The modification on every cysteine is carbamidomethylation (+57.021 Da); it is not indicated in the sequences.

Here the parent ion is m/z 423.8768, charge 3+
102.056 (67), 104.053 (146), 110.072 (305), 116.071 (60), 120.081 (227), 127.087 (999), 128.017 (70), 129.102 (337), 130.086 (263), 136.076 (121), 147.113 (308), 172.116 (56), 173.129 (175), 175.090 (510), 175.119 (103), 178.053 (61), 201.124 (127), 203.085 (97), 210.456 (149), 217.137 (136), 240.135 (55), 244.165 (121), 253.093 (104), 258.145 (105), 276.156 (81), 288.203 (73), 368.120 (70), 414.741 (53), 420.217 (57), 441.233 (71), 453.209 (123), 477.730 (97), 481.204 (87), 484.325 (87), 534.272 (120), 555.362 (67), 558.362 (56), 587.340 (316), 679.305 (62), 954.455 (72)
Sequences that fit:
  AMLDDHPTLEK (prob. 0.99)
Precursor mass error: +1.2 ppm
Explained intensity: 50%
Neutral mass: 1268.609 Da
Stretches of unproven order: A1-M2, D5-H6, P7-L9
Interpreted peaks: {"y1": 147.113, "y2": 276.156, "y5": 587.340, "y7 2+": 420.217, "y8": 954.455, "y8 2+": 477.730, "y9 2+": 534.272, "b2": 203.085, "y1-H2O": 129.102, "y1-NH3": 130.086, "y2-H2O": 258.145, "a2": 175.090, "DDH internal": 368.120, "PTLE internal": 441.233, "LDDH internal": 481.204, "Imm-E": 102.056, "Imm-M": 104.053, "Imm-H": 110.072}

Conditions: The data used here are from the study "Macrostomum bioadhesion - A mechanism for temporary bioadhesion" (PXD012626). Origin (species): Macrostomum lignano. The digestion used trypsin. Tandem mass spectra were obtained on Q Exactive by means of HCD fragmentation.